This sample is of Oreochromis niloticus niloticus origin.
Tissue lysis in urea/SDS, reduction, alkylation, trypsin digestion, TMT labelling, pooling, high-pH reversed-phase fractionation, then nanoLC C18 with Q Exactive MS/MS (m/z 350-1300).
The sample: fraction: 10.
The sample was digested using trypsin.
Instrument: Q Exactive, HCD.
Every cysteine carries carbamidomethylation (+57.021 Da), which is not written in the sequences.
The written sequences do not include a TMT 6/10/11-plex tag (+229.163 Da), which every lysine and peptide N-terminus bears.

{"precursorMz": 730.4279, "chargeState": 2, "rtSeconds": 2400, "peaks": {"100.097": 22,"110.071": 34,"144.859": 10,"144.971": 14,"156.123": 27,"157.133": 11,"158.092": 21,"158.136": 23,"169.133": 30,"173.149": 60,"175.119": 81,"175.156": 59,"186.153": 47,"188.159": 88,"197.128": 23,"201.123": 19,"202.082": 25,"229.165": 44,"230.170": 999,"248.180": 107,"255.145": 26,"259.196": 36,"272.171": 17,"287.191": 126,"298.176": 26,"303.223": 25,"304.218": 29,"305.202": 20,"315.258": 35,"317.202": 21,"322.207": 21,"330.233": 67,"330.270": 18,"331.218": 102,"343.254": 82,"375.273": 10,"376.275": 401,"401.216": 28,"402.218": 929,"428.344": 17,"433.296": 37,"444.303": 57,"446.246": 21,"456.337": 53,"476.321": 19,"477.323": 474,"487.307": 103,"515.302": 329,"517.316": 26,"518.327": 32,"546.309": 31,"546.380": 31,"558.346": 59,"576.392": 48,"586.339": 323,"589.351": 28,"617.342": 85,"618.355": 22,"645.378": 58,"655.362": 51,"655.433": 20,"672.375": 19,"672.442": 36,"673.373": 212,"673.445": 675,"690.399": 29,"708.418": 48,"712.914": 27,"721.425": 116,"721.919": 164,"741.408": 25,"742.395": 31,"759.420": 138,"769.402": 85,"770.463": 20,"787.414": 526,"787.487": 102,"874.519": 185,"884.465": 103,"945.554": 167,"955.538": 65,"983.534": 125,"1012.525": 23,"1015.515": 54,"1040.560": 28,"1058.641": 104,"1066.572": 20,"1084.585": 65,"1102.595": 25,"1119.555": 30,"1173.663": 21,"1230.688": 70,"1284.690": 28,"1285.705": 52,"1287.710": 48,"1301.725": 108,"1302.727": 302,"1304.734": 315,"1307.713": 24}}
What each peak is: [(376.28, "y1"), (477.32, "y2"), (576.39, "y3"), (673.45, "y4"), (787.49, "y5"), (874.52, "y6"), (945.55, "y7"), (1058.64, "y8"), (1173.66, "y9"), (287.19, "b1"), (402.22, "b2"), (515.30, "b3"), (586.34, "b4"), (673.37, "b5"), (787.41, "b6"), (884.47, "b7"), (983.53, "b8"), (1084.59, "b9"), (655.43, "y4-H2O"), (770.46, "y5-NH3"), (655.36, "b5-H2O"), (769.40, "b6-H2O"), (1066.57, "b9-H2O"), (259.20, "a1"), (487.31, "a3"), (558.35, "a4"), (645.38, "a5"), (759.42, "a6"), (955.54, "a8"), (721.43, "p-H2O++"), (721.92, "p-NH3++"), (169.13, "internal PV-CO"), (197.13, "internal PV"), (201.12, "internal VT"), (202.08, "internal SN"), (298.18, "internal PVT"), (230.17, "whole tag")]
Peptide call: GDIASNPVTK
How sure: 99%
Modified residues: only the fixed ones | Chemical formula: C58[13C]8H112N14[15N]2O20 | Neutral mass: 1458.841 Da | Cleavage: one end was not made by the enzyme | Order not shown by the fragments: none